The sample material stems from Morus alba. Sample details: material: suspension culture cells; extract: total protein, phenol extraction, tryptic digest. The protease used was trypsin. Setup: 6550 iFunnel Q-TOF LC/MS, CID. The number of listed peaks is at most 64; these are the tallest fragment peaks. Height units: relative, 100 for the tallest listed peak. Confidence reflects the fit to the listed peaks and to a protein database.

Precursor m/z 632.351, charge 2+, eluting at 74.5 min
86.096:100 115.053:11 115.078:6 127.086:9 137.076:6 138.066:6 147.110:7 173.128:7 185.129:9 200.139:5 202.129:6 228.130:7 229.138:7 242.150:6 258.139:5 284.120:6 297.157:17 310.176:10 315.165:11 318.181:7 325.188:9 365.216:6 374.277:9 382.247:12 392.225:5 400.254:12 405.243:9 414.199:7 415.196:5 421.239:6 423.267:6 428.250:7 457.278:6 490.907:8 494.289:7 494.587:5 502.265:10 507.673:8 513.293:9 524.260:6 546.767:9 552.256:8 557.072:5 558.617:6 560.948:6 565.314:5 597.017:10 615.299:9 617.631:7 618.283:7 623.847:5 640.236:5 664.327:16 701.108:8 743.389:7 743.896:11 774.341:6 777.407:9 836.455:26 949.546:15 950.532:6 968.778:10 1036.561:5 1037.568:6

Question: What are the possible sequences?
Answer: GGLSIGDVAAIYK (0.99)

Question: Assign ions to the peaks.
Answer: [(310.176, "y2"), (423.267, "y3"), (494.289, "y4"), (836.455, "y8"), (949.546, "y9"), (1036.561, "y10"), (228.130, "b3"), (315.165, "b4"), (428.250, "b5"), (297.157, "b4-H2O"), (200.139, "a3"), (400.254, "a5"), (623.847, "parent-NH3²⁺"), (242.150, "int. VAA"), (86.096, "imm(L/I)"), (1037.568, "y10 M+1")]

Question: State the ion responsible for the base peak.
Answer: The ion at m/z 86.096 is imm(L/I), corresponding to the immonium ion of leucine or isoleucine.

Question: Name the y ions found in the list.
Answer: y2, y3, y4, y8, y9 and y10.